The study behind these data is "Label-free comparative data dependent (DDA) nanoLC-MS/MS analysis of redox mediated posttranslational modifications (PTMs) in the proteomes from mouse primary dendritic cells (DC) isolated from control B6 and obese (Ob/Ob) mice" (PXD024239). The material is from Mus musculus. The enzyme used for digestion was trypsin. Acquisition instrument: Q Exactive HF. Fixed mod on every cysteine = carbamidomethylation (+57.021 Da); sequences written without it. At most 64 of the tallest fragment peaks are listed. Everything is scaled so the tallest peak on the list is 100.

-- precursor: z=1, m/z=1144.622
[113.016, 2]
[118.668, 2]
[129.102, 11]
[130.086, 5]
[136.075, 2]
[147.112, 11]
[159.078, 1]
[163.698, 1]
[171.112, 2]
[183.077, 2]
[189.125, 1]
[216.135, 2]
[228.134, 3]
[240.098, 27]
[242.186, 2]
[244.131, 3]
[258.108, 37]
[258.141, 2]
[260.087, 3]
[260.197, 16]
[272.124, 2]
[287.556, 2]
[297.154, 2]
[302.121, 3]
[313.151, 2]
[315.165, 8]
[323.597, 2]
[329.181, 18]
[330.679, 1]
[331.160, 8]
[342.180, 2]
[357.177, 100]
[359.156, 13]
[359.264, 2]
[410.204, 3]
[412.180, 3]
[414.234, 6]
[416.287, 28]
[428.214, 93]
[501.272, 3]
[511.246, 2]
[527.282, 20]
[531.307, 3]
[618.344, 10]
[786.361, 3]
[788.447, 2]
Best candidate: [Acetyl]-ASGVAVSDGVIK
Estimated confidence: almost certain
Molecular formula: C49H85N13O18 | Calculated mass: 1143.6136 Da | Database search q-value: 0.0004 | Protein's organism: Mus musculus | Observed mass: 1143.615 Da | Residues whose order the peaks leave open: A1-G3, S7-D8
Ions assigned: y1 (147.112), y2 (260.197), y3 (359.264), y4 (416.287), y6 (618.344), y8 (788.447), b3 (258.108), b4 (357.177), b5 (428.214), b6 (527.282), b9 (786.361), y1-H2O (129.102), y2-H2O (242.186), a4 (329.181), int. VA (171.112), int. GVA (228.134), int. SGV (244.131), int. SDG (260.087), int. DGV (272.124), int. SGVA (315.165), int. VSDG (359.156)